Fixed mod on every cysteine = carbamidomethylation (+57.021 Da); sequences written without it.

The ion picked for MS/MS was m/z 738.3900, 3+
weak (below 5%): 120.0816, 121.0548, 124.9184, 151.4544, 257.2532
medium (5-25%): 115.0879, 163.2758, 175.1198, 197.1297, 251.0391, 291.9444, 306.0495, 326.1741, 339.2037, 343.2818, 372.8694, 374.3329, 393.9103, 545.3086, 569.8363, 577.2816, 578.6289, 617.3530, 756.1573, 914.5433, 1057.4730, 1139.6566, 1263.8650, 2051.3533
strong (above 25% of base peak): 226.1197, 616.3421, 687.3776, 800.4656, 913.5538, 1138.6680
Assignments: 175.1198 y1 | 226.1197 int. PQ | 326.1741 b3-NH3 | 339.2037 int. PQI | 545.3086 y4 | 569.8363 y10^2+ | 616.3421 y5 | 687.3776 y6 | 800.4656 y7 | 913.5538 y8 | 1057.4730 b9-H2O | 1138.6680 y10
Peptide call: QLTVQMMQN[+0.9840]PQILAALQER [very low, 20%]; alternatively Q[+0.9840]LTVQMMQNPQILAALQER [very low, 20%]; alternatively QLTVQMMQNPQILAALQER with an M+1 precursor [very low, 20%]; alternatively QLTVQ[+0.9840]MMQNPQILAALQER [very low, 15%]

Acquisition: Sample species: Homo sapiens. Digestion was done with trypsin. Which fragmentation method? HCD.